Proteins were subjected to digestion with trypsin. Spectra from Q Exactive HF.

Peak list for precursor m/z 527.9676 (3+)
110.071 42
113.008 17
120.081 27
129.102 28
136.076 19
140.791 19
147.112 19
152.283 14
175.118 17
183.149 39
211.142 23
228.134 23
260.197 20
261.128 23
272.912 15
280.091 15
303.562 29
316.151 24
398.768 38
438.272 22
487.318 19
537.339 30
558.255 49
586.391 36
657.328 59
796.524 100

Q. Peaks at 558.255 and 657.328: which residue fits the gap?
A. The gap is 99.073, which matches valine (V), residue mass 99.068.

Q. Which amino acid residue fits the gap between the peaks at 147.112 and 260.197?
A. Between the peaks lies a gap of 113.085, matching leucine or isoleucine (L/I), for which the residue mass is 113.084.

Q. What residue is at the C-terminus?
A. K, that is, lysine.

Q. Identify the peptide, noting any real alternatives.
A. {"LM(+15.99)EPAVEPLVQVLK": 0.99}

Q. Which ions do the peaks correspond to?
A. 796.524 y7, 657.328 b6, 558.255 b5, 183.149 int. PL-CO, 398.768 y7(2+), 586.391 y5, 537.339 int. PLVQV, 129.102 y1-H2O, 261.128 b2, 228.134 int. VQ, 211.142 int. PL, 438.272 int. PLVQ, 260.197 y2, 147.112 y1, 487.318 y4

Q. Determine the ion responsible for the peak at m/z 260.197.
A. The ion y2 gives the peak at m/z 260.197; it corresponds to the last 2 residues (LK), charge 1+.

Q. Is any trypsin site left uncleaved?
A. The peptide contains none.

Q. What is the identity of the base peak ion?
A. m/z: 796.524 | Ion: y7 | Description: the last 7 residues (PLVQVLK), charge 1+

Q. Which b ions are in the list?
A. b2, b5 and b6.